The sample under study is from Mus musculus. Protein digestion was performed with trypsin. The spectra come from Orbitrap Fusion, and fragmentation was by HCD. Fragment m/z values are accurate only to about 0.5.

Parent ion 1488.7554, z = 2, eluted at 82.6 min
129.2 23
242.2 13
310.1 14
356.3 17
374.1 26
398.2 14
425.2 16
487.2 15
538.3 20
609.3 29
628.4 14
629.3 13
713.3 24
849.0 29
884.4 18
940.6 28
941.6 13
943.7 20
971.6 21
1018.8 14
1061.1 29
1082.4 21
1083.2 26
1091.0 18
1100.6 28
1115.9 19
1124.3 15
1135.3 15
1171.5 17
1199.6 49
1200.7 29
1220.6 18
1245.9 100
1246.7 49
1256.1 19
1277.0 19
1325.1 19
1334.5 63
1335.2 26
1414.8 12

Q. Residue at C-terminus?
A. It is lysine (K).

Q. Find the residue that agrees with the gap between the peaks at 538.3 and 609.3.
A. The residue matching the gap of 71.0 is alanine (A), residue mass 71.0.

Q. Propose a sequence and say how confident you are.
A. SAASGIPYHSEVPVSLKEAICEVALDYK
Estimated probability: 99%

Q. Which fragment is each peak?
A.
* 1245.9 = y22(2+)
* 1334.5 = b26(2+)
* 1199.6 = b12
* 1200.7 = b12+i
* 609.3 = y5
* 940.6 = y8
* 1100.6 = b11
* 374.1 = b5
* 129.2 = y1-H2O
* 1082.4 = b11-H2O
* 971.6 = b10
* 538.3 = y4
* 1277.0 = b25(2+)
* 1115.9 = y20(2+)
* 884.4 = b9
* 1171.5 = a12
* 356.3 = b5-H2O
* 425.2 = y3
* 1135.3 = b22(2+)
* 487.2 = b6
* 310.1 = y2
* 941.6 = y8+i

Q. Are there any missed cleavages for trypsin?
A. n = 1; after K17.